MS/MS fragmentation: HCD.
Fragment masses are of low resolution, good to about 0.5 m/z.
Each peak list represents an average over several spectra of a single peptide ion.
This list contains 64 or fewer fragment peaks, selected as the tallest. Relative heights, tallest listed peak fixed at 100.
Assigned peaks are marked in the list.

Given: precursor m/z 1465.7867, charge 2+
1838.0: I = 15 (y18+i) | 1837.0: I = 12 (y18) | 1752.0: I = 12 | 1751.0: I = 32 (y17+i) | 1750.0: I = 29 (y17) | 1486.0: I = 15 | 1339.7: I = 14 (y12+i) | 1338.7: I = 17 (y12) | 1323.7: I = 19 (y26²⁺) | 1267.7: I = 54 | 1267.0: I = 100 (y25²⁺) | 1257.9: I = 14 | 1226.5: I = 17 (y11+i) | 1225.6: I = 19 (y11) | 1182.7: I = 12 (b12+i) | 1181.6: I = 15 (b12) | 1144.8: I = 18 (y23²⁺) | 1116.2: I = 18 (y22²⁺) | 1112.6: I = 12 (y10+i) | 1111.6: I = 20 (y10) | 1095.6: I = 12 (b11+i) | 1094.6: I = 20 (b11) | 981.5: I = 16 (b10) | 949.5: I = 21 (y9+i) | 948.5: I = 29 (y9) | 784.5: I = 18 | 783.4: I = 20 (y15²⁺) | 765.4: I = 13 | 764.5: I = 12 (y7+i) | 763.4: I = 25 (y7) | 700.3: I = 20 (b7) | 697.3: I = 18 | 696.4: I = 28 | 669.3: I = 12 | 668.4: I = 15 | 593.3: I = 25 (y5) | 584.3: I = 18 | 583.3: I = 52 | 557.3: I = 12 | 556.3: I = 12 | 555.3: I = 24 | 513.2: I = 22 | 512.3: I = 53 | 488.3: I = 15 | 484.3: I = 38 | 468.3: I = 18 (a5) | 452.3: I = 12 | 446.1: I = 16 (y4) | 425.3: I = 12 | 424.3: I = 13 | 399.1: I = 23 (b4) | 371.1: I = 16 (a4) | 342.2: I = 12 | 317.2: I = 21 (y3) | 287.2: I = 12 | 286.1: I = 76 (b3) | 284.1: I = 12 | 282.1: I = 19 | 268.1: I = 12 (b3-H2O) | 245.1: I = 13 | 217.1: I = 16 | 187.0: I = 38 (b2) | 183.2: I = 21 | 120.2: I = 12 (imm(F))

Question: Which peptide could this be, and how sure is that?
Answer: GEVLPFGPIALSPSAGVLNYGQGLFEGLK
Match confidence: near certain, 99%

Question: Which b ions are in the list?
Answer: b2, b3, b4, b7, b10, b11 and b12.

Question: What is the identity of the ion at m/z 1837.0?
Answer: The peak at m/z 1837.0 comes from y18, that is, the last 18 residues (SPSAGVLNYGQGLFEGLK), charge 1+.

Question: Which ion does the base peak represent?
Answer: The ion at m/z 1267.0 is y25²⁺, corresponding to the last 25 residues (PFGPIALSPSAGVLNYGQGLFEGLK), charge 2+.